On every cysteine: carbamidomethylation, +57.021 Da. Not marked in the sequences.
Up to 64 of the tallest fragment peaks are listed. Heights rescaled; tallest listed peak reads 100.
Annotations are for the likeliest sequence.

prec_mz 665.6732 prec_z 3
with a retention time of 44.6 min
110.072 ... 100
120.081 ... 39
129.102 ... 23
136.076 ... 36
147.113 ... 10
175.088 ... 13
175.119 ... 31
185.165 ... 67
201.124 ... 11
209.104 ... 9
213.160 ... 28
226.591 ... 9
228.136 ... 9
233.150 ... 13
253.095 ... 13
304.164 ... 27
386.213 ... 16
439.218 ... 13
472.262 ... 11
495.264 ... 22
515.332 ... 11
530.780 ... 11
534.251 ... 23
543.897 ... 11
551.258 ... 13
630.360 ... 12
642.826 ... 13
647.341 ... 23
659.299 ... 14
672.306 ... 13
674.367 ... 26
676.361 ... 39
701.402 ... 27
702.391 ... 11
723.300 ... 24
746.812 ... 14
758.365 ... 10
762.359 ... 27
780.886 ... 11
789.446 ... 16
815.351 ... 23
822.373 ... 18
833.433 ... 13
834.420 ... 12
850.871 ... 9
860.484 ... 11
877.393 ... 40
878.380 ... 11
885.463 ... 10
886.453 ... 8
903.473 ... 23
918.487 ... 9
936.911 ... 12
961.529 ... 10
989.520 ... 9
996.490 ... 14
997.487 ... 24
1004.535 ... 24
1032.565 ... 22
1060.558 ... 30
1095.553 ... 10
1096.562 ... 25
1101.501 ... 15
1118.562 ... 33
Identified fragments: 120.081 [Imm-F]; 129.102 [y1-H2O]; 136.076 [Imm-Y]; 147.113 [y1]; 386.213 [b7^2+]; 495.264 [b9^2+]; 530.780 [b10^2+]; 659.299 [y6-CH4SO]; 674.367 [b6]; 723.300 [y6]; 758.365 [y7-CH4SO]; 822.373 [y7]; 918.487 [b8]; 961.529 [a9]; 989.520 [b9]; 1032.565 [a10]; 1060.558 [b10]
Peptide matches:
- SARPVYPFAAIVGQDEM[+15.9949]K, probability 0.90
Modifications: oxidation on M17 | Chemical formula: C89H139N23O27S | Calculated monoisotopic mass: 1993.9931 Da | Intensity explained: 26% | Bond coverage: 8 of 17 | Order not fixed by the main ion series: S1-Y6, G13-M17

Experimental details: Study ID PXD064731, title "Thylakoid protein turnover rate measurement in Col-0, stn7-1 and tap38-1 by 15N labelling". Origin (species): Arabidopsis thaliana. Proteolysis was carried out with trypsin. Spectra from Orbitrap Exploris 240, fragmentation method HCD.